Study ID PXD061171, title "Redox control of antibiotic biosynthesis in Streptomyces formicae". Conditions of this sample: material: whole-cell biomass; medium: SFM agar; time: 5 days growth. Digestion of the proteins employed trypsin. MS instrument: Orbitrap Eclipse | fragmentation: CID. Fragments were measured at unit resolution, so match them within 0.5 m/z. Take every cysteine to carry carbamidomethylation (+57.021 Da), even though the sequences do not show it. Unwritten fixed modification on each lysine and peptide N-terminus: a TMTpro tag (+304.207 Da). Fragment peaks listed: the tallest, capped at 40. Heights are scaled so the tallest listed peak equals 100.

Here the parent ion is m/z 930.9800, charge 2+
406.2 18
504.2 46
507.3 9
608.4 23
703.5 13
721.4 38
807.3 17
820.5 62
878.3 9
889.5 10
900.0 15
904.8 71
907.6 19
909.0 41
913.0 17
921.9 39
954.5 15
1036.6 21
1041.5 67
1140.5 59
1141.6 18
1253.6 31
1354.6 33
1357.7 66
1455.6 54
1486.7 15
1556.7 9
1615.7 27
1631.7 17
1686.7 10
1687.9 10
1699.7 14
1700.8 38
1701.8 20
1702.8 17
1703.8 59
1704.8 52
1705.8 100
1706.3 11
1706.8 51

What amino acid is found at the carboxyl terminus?
Arginine (R)

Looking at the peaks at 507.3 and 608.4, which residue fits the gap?
The residue mass of threonine (T) is 101.0, which matches the gap of 101.1.

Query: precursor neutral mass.
1859.945 Da, obtained as 2 × (m/z − 1.00728).

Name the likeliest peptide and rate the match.
TTTIVSFSTDEEAR (secure, 99%)

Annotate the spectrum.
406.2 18 b1
504.2 46 y4
507.3 9 b2
608.4 23 b3
703.5 13 b4-H2O
721.4 38 b4
807.3 17 y7
820.5 62 b5
878.3 9 n/a
889.5 10 b6-H2O
900.0 15 n/a
904.8 71 n/a
907.6 19 b6
909.0 41 n/a
913.0 17 n/a
921.9 39 p-H2O++
954.5 15 y8
1036.6 21 b7-H2O
1041.5 67 y9
1140.5 59 y10
1141.6 18 n/a
1253.6 31 y11
1354.6 33 y12
1357.7 66 b10
1455.6 54 y13
1486.7 15 b11
1556.7 9 n/a
1615.7 27 b12
1631.7 17 n/a
1686.7 10 b13
1687.9 10 b13 iso1
1699.7 14 n/a
1700.8 38 n/a
1701.8 20 n/a
1702.8 17 n/a
1703.8 59 n/a
1704.8 52 n/a
1705.8 100 n/a
1706.3 11 n/a
1706.8 51 n/a

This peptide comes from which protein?
ornithine aminotransferase (KY5_4935c, A0A291QES3), residues 158 to 171.

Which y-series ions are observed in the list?
y4, y7, y8, y9, y10, y11, y12 and y13.

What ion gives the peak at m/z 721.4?
m/z 721.4 is b4: the first 4 residues (TTTI), charge 1+.

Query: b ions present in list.
b1, b2, b3, b4, b5, b6, b10, b11, b12 and b13.